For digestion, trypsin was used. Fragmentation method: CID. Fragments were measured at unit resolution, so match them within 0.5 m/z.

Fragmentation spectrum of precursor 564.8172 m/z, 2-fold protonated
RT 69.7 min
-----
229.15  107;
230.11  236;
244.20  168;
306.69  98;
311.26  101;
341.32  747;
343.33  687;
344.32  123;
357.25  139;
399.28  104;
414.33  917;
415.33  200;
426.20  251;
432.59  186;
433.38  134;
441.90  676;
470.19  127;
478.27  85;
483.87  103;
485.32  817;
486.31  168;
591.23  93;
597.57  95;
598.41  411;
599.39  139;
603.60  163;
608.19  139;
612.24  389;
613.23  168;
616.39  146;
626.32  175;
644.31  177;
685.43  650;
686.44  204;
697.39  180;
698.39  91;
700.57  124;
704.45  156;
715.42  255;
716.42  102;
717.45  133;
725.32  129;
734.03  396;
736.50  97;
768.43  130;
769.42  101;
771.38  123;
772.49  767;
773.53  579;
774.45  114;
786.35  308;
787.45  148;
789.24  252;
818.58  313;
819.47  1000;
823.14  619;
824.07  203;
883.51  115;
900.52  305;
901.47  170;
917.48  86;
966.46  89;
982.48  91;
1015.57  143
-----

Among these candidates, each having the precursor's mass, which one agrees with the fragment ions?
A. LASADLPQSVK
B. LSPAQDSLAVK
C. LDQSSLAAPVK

Option: C; peptide: LDQSSLAAPVK. b and y ions with a match: 5 for A, 4 for B and 15 for C.

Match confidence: confident, 99%
Peak annotations: b_2 = 229.15, y_3 or y_7²⁺ = 343.33, b_3 = 357.25, y_4 = 414.33, y_4 iso1 = 415.33, b_4-H2O = 426.20, y_5 = 485.32, y_5 iso1 = 486.31, y_6 = 598.41, y_6 iso1 = 599.39, a_6 = 616.39, b_6-H2O = 626.32, b_6 = 644.31, y_7 = 685.43, y_7 iso1 = 686.44, b_7-H2O = 697.39, b_7 = 715.42, b_7 iso1 = 716.42, b_8-H2O = 768.43, y_8 = 772.49, b_8 = 786.35, b_8 iso1 = 787.45, b_9 = 883.51, y_9 = 900.52, y_9 iso1 = 901.47, b_10 = 982.48, y_10 = 1015.57